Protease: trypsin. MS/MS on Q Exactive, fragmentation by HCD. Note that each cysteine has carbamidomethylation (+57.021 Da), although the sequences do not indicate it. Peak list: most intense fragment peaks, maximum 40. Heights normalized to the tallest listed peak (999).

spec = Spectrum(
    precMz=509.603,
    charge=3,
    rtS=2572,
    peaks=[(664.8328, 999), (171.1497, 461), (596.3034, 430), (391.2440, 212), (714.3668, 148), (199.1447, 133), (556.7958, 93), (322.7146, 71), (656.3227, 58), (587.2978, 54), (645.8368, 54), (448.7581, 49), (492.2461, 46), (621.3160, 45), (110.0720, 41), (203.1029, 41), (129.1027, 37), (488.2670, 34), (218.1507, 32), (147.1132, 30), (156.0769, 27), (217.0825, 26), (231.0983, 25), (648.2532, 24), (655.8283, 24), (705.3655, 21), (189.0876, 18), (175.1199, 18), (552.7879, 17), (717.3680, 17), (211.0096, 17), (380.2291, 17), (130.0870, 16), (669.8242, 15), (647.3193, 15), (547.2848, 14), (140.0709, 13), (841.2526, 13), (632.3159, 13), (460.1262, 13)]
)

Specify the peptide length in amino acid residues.
Residues: 13.

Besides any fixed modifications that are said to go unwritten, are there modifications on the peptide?
Yes, it is modified: deamidation on N6.

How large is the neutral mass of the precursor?
Result 1525.787 Da; calc: (m/z − 1.00728) × 3.

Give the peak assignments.
| m/z | ion |
|---|---|
| 156.0769 | y1 |
| 391.2440 | y6 2+ |
| 448.7581 | y7 2+ |
| 556.7958 | y9 2+ |
| 621.3160 | y10 2+ |
| 664.8328 | y11 2+ |
| 714.3668 | y12 2+ |
| 199.1447 | b2 |
| 655.8283 | y11-H2O 2+ |
| 656.3227 | y11-NH3 2+ |
| 705.3655 | y12-H2O 2+ |
| 171.1497 | a2 |
| 189.0876 | int. SE-CO |
| 203.1029 | int. ET-CO |
| 217.0825 | int. SE |
| 231.0983 | int. ET |
| 110.0720 | imm. H |

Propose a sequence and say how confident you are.
VVSETN[+0.9840]DTRVLRH (confidence 98%)

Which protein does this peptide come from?
Keratin, type I cytoskeletal 18 (Krt18, P05784), residues 411 to 423.

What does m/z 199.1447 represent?
Identity of m/z 199.1447: b2 - the first 2 residues (VV), charge 1+.